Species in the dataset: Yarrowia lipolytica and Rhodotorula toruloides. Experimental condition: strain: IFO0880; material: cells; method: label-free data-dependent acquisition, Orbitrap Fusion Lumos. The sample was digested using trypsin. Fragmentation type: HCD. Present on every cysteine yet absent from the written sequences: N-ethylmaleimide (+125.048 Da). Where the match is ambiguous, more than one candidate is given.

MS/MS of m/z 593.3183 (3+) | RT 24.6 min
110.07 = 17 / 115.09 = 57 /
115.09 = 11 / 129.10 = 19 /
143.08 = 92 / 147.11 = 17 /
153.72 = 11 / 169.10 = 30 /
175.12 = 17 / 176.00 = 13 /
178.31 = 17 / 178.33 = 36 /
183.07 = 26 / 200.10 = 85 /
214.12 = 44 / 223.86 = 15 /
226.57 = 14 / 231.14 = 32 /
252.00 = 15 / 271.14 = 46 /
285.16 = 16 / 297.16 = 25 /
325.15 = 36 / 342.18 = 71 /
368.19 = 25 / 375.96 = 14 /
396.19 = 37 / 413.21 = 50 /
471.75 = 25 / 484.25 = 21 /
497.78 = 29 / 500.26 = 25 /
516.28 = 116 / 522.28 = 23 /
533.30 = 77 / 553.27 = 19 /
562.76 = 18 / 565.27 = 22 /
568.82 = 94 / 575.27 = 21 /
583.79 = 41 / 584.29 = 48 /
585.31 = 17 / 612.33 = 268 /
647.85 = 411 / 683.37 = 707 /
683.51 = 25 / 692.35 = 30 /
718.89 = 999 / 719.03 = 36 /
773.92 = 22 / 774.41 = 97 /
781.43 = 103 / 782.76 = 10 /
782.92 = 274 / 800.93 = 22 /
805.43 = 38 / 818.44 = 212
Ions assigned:
115.09  a2
143.08  b2
169.10  int. PA
175.12  y1
200.10  int. AQ
214.12  b3
271.14  int. AAQ
285.16  int. GQV
325.15  b4-NH3
342.18  b4
396.19  b5-NH3
413.21  b5
484.25  b6
497.78  y10^2
522.28  y17^3
533.30  y11^2
568.82  y12^2
612.33  y13^2
647.85  y14^2
683.37  y15^2
718.89  y16^2
774.41  y17-NH3^2
781.43  y8
782.92  y17^2
818.44  y18^2
Possible peptides:
1. AAAQAAASAAGRPAPGQVGR, 99%
Share of listed intensity explained: 82%; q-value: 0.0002; Residues whose order the peaks leave open: G11-R12, P13-G19